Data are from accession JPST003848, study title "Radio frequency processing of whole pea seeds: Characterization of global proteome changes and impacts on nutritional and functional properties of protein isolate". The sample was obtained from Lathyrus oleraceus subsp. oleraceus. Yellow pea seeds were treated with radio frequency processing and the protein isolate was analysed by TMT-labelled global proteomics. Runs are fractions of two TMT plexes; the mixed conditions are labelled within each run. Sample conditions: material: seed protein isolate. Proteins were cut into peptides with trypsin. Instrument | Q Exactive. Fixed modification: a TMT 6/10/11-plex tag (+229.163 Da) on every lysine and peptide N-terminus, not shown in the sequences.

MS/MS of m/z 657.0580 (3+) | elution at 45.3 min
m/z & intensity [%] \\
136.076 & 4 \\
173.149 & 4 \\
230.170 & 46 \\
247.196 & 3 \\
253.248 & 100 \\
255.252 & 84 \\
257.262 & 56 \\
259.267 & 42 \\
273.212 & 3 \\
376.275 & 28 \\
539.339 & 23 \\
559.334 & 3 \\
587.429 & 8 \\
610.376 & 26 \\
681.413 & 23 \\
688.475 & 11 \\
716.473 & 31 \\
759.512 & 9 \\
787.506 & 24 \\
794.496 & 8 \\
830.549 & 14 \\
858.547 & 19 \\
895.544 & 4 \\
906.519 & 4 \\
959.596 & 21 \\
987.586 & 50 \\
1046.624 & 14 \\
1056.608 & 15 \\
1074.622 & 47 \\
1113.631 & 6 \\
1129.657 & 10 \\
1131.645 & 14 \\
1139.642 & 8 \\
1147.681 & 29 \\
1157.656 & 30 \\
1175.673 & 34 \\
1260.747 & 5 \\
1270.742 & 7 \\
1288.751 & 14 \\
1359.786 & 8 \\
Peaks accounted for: y1 +K (376.28) | y2 +Y (539.34) | y3 +A (610.38) | y4 +A (681.41) | y5 +L (794.50) | y6 +T (895.54) | b1 +K (587.43) | b2 +E (716.47) | b3 +A (787.51) | b4 +A (858.55) | b5 +E (987.59) | b6 +S (1074.62) | b7 +T (1175.67) | b8 +L (1288.75) | b9 +A (1359.79) | b6-18 (1056.61) | b7-18 (1157.66) | b8-18 (1270.74) | a2 (688.48) | a3 (759.51) | a4 (830.55) | a5 (959.60) | a6 (1046.62) | imm Y (136.08) | tag ion (230.17)
Shortlist:
#1 KEAAESTLAAYK 0.99
Chemical formula: C80[13C]12H152N17[15N]3O26
Calculated mass: 1968.1500 Da
Precursor mass error: +1.1 ppm
Bond coverage: 11 of 11
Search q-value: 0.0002
Precursor neutral mass: 1968.152 Da
Order taken from the database: none